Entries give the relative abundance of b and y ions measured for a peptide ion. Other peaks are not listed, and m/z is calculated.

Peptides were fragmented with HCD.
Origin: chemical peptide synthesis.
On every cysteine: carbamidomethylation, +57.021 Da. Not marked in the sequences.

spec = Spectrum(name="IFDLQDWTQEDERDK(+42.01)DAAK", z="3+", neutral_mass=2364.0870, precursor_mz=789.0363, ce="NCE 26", peaks={
    1052.9745: (999, "y17 2+"),
    874.8897: (509, "y14 2+"),
    938.9190: (450, "y15 2+"),
    1126.5088: (340, "y18 2+"),
    376.1867: (330, "b3"),
    995.4611: (310, "y16 2+"),
    817.3763: (290, "y13 2+"),
    724.3366: (160, "y12 2+"),
    261.1598: (150, "b2"),
    289.1870: (80, "y3"),
    147.1128: (50, "y1"),
    574.3195: (40, "y5"),
    673.8127: (40, "y11 2+"),
    218.1499: (30, "y2"),
    487.7487: (30, "y8 2+"),
    489.2708: (30, "b4"),
    974.4902: (30, "y8"),
    1089.5171: (30, "y9"),
    617.3293: (20, "b5"),
    1447.6659: (20, "y12"),
    609.7835: (10, "y10 2+"),
    732.3563: (10, "b6"),
    845.4476: (10, "y7")
})

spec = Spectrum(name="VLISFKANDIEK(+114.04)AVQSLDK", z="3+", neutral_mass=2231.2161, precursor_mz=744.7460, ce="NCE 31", peaks={
    1010.5391: (999, "y17 2+"),
    953.9971: (919, "y16 2+"),
    213.1598: (899, "b2"),
    760.4199: (609, "y7"),
    689.3828: (440, "y6"),
    1002.5579: (400, "y8"),
    462.2558: (300, "y4"),
    590.3144: (300, "y5"),
    910.4811: (230, "y15 2+"),
    988.5462: (230, "b9"),
    262.1397: (220, "y2"),
    1131.6005: (210, "y9"),
    836.9468: (200, "y14 2+"),
    501.7826: (180, "y8 2+"),
    147.1128: (160, "y1"),
    566.3038: (150, "y9 2+"),
    375.2238: (110, "y3"),
    1067.0812: (110, "y18 2+"),
    1230.6729: (110, "b11"),
    326.2438: (100, "b3"),
    622.8459: (90, "y10 2+"),
    1101.6302: (70, "b10"),
    1244.6844: (70, "y10"),
    1544.7915: (50, "y13"),
    494.7767: (40, "b9 2+"),
    1473.7544: (40, "y12")
})

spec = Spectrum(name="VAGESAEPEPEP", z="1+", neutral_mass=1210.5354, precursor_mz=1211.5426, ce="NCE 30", peaks={
    245.1132: (999, "y2"),
    471.2086: (679, "y4"),
    697.3039: (599, "y6"),
    741.3414: (220, "b8"),
    515.2460: (170, "b6"),
    967.4367: (100, "b10"),
    342.1660: (20, "y3"),
    444.2089: (20, "b5")
})

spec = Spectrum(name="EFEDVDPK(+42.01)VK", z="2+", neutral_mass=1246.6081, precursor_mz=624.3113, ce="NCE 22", peaks={
    628.3665: (999, "y5"),
    513.3395: (629, "y4"),
    842.4618: (490, "y7"),
    971.5044: (440, "y8"),
    727.4349: (290, "y6"),
    277.1183: (180, "b2"),
    147.1128: (130, "y1"),
    486.2558: (90, "y8 2+"),
    620.2562: (80, "b5"),
    406.1609: (60, "b3"),
    521.1878: (60, "b4"),
    559.7900: (60, "y9 2+"),
    246.1812: (50, "y2"),
    735.2832: (50, "b6"),
    1101.5099: (40, "b9"),
    416.2867: (20, "y3"),
    1002.4415: (20, "b8")
})